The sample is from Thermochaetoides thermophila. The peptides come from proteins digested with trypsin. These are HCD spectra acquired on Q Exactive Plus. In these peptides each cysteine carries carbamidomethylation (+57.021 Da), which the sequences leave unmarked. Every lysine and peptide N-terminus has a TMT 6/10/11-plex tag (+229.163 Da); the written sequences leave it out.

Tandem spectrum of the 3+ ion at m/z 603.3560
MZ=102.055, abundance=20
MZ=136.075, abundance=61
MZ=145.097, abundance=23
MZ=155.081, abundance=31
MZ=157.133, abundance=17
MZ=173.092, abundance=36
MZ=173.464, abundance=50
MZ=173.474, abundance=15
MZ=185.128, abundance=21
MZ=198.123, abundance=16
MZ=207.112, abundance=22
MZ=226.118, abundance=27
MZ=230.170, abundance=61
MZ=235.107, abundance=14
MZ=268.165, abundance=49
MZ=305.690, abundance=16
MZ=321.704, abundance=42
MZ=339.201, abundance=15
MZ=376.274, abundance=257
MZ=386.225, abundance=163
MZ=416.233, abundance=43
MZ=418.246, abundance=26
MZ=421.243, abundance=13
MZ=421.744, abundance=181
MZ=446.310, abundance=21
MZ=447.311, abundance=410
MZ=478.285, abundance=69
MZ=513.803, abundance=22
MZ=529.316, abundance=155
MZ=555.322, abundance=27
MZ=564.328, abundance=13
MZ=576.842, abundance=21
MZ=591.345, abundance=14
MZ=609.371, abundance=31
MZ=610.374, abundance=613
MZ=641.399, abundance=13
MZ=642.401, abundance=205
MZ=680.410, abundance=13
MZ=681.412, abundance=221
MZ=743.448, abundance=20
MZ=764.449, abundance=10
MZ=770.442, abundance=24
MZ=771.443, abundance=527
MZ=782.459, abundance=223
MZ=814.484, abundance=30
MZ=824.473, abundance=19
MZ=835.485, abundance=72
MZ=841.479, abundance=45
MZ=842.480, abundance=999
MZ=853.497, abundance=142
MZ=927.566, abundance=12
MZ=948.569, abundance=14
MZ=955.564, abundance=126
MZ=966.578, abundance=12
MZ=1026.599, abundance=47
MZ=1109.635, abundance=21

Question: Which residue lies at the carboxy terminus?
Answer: Lysine, symbol K.

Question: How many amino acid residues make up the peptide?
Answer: Residues: 13.

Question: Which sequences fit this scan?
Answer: ADLLEAIATAYAK
Match confidence: 99%
Also possible: -

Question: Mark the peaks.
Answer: immonium E at 102.055, immonium Y at 136.075, AT-CO internal at 145.097, AT-H2O internal at 155.081, AI-CO internal at 157.133, AT internal at 173.092, AI internal at 185.128, AY-CO internal at 207.112, intact tag at 230.170, AY internal at 235.107, y(3)++ at 305.690, y(1) at 376.274, b(2) at 416.233, y(6)-H2O++ at 418.246, y(2) at 447.311, b(3) at 529.316, y(3) at 610.374, b(4) at 642.401, y(4) at 681.412, a(5) at 743.448, y(5)-H2O at 764.449, b(5) at 771.443, y(5) at 782.459, a(6) at 814.484, b(6)-H2O at 824.473, y(6)-H2O at 835.485, b(6) at 842.480, y(6) at 853.497, a(7) at 927.566, y(7)-H2O at 948.569, b(7) at 955.564, y(7) at 966.578, b(8) at 1026.599, b(9)-H2O at 1109.635

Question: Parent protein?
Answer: Orotate phosphoribosyltransferase (CTHT_0029650, G0S8F0, Chaetomium thermophilum), residues 46 to 58.

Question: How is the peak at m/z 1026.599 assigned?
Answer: The peak at m/z 1026.599 is b(8): the first 8 residues (ADLLEAIA), charge 1+.